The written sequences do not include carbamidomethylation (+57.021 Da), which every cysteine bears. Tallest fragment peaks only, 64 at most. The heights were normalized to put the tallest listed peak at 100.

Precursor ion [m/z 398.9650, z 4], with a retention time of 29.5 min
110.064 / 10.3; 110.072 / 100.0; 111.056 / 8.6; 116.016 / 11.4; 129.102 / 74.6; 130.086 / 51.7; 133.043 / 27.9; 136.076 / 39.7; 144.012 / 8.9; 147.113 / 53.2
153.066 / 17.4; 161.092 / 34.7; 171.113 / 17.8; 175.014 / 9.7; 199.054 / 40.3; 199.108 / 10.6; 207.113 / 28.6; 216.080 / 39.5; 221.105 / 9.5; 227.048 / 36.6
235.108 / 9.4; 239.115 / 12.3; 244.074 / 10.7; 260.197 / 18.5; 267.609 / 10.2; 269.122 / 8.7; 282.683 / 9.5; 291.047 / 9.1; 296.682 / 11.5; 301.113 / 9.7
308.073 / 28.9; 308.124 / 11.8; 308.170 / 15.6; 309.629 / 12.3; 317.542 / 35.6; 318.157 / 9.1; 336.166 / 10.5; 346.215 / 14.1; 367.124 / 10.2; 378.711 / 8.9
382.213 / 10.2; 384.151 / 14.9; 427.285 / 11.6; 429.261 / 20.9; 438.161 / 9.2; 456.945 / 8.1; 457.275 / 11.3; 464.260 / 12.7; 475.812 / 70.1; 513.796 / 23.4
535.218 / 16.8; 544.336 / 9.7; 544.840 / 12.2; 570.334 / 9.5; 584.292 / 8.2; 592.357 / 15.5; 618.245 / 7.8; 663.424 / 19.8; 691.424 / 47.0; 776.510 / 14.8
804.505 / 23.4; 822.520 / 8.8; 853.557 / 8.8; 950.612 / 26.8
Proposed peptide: CM[Oxidation]PTHPQRPLVLK
How sure: confident
Molecular formula: C69H117N21O18S2
Theoretical neutral mass: 1591.8327 Da
Matched intensity: 49%
Backbone bonds with an ion: 6 of 12
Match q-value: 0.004
Measured neutral mass: 1591.831 Da
Peptide ends: one end was not made by the enzyme
Order taken from the database: C1-M2, P3-T4, Q7-V11
Peak identities:
110.072 Imm-H
129.102 y1-H2O
130.086 y1-NH3
133.043 a1
147.113 y1
244.074 b2-CH4SO
260.197 y2
308.073 b2
317.542 y8³⁺
318.157 internal PTH-H2O
336.166 internal PTH
427.285 y7²⁺
429.261 y11³⁺
475.812 y8²⁺
544.336 y9²⁺
544.840 y9²⁺ iso1
592.357 internal PQRPL
691.424 internal PQRPLV
853.557 y7
950.612 y8

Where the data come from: The protease here was trypsin. The fragmentation method was HCD, and the measurements were made on Q Exactive.